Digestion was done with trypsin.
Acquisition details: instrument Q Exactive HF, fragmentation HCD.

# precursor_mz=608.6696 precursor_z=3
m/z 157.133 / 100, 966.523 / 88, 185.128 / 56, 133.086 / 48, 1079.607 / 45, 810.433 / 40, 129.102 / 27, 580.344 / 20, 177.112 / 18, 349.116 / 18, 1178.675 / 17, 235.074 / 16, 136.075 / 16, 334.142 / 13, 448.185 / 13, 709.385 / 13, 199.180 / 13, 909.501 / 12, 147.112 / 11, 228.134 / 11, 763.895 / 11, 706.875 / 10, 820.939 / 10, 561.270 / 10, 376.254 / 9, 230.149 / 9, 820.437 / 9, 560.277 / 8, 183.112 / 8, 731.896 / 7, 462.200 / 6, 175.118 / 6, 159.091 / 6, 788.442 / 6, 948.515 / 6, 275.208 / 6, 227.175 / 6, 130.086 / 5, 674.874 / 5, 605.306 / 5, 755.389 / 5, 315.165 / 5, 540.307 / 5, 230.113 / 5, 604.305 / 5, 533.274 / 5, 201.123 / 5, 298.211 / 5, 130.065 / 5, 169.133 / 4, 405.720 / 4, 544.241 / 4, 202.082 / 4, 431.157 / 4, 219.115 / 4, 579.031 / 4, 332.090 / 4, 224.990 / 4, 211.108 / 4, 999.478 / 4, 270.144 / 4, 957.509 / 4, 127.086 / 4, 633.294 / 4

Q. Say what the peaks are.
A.
157.133	a2
966.523	y9
185.128	b2
1079.607	y10
810.433	y7
129.102	y1-H2O
580.344	y5
349.116	int. NSM(ox)
1178.675	y11
235.074	int. SM(ox)
334.142	int. SM(ox)V
448.185	int. NSM(ox)V
709.385	y6
199.180	int. LL-CO
909.501	y8
147.112	y1
228.134	int. LN
763.895	y14++
706.875	y13++
820.939	y15++ iso1
376.254	y3
230.149	int. TK
820.437	y15++
183.112	int. VT-H2O
731.896	y14-CH4SO++
462.200	int. LNSM(ox)
788.442	y15-CH4SO++
948.515	y9-H2O
275.208	y2
227.175	int. LL
130.086	y1-NH3
674.874	y13-CH4SO++
755.389	y14-NH3++
315.165	int. LNS
540.307	y10++
201.123	int. VT
298.211	b3
405.720	y7++
202.082	int. NS

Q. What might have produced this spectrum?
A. ALLNSM(ox)VIGVTEGFTKK [99%]

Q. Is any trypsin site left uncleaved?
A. The chain stayed uncut after K16, which makes 1.

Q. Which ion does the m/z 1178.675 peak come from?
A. m/z 1178.675 = y11; the last 11 residues (VIGVTEGFTKK), charge 1+.

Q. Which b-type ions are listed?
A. b2 and b3.